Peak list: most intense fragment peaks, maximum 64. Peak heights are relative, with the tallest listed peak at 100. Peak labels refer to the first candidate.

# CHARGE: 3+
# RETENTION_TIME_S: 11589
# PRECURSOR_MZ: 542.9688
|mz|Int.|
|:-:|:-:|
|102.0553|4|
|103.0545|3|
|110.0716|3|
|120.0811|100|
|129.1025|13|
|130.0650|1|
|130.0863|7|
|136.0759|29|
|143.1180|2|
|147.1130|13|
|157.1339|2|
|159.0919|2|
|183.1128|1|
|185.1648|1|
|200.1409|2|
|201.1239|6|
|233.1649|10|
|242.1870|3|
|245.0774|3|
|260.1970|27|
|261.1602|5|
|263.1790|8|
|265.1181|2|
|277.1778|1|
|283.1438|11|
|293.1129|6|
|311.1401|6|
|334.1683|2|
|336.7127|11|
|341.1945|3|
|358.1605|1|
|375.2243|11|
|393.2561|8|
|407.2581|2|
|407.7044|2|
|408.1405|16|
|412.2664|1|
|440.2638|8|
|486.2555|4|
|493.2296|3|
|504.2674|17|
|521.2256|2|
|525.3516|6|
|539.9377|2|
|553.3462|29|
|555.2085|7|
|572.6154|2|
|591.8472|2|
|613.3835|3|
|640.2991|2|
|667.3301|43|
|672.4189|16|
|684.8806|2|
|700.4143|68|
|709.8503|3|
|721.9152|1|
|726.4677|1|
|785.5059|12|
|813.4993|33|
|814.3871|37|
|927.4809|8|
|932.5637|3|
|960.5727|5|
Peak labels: 147.1130 = y1 +K, 260.1970 = y2 +L, 375.2243 = y3 +D, 504.2674 = y4 +E, 667.3301 = y5 +Y, 334.1683 = y5²⁺, 814.3871 = y6 +F, 407.7044 = y6²⁺, 927.4809 = y7 +L, 721.9152 = y11²⁺, 341.1945 = b3 +SPR, 440.2638 = b4 +V, 553.3462 = b5 +L, 277.1778 = b5²⁺, 700.4143 = b6 +F, 813.4993 = b7 +L, 407.2581 = b7²⁺, 960.5727 = b8 +F, 129.1025 = y1-H2O, 130.0863 = y1-NH3, 242.1870 = y2-H2O, 486.2555 = y4-H2O, 412.2664 = a4, 525.3516 = a5, 672.4189 = a6, 785.5059 = a7, 233.1649 = int. LF-CO, 245.0774 = int. ED, 261.1602 = int. LF, 265.1181 = int. YE-CO, 283.1438 = int. FY-CO, 293.1129 = int. YE, 311.1401 = int. FY, 358.1605 = int. EDL, 408.1405 = int. YED, 521.2256 = int. YEDL, 555.2085 = int. FYED, 613.3835 = int. PRVLF, 726.4677 = int. PRVLFL, 102.0553 = immonium E, 120.0811 = immonium F, 136.0759 = immonium Y
Likeliest peptide: SPRVLFLFYEDLK
ID confidence: confident
Mods: none
Calculated monoisotopic mass: 1625.8817 Da
Mass error: +1.7 ppm
Intensity explained: 89%
Cleavages seen: 11 of 12
Residues whose order the peaks leave open: S1-P2

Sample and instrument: The origin of the sample is Homo sapiens. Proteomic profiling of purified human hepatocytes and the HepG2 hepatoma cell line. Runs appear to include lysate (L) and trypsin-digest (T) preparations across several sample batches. Experimental condition: method: Q Exactive, LC-MS/MS. Enzyme: trypsin. The fragments were produced by HCD.